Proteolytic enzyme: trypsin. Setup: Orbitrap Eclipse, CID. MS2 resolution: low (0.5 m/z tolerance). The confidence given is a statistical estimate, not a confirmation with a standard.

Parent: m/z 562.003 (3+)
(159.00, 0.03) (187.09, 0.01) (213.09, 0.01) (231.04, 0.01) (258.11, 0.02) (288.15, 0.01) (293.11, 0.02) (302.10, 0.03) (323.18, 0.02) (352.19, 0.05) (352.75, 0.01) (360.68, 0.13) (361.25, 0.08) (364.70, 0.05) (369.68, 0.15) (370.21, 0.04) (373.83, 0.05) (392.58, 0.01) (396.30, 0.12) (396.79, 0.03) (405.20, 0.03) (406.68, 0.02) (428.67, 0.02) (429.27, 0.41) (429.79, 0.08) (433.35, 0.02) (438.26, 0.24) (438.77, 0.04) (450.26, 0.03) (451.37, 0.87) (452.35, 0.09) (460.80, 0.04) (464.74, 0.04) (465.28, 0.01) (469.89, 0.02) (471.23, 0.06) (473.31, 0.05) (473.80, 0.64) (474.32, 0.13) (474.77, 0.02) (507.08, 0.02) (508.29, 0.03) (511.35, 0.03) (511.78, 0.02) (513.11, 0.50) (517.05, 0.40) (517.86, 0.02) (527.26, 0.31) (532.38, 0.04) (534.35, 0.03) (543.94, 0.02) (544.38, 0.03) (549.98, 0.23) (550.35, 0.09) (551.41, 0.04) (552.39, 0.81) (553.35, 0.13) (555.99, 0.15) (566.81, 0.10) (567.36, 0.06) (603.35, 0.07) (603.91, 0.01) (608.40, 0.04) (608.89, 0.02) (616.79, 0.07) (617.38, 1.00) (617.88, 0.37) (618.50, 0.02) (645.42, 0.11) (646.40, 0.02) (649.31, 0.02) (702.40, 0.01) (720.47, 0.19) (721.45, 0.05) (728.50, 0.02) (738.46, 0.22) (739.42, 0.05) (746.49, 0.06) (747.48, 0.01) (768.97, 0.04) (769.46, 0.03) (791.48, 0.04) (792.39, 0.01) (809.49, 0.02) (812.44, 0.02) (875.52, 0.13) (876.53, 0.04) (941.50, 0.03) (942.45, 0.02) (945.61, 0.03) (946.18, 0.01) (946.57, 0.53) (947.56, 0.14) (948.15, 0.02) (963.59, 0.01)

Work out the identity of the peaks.
y1 +K[+304.2071] at 451.37; y2 +T at 552.39; y3 +W at 738.46; y3++ at 369.68; y4 +A at 809.49; b2 +[+304.2071]-QV at 532.38; b3 +L at 645.42; b4 +T at 746.49; b4++ at 373.83; b5 +E at 875.52; b5++ at 438.26; b6 +A at 946.57; b6++ at 473.80; b7++ +W at 566.81; y2-H2O at 534.35; y3-H2O at 720.47; y4-H2O at 791.48; y4-H2O++ at 396.30; b5-H2O++ at 429.27; b8++ or a3 at 617.38; parent-H2O+++ at 555.99; immonium W at 159.00; y1 13C at 452.35; y2 13C at 553.35; b3 13C at 646.40; y3 13C at 739.42; b4 13C at 747.48; y4-H2O 13C at 792.39; b5 13C at 876.53; b6 13C at 947.56

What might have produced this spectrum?
[+304.2071]-QVLTEAWTK[+304.2071] - very high, 99%

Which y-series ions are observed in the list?
y1, y2, y3 and y4.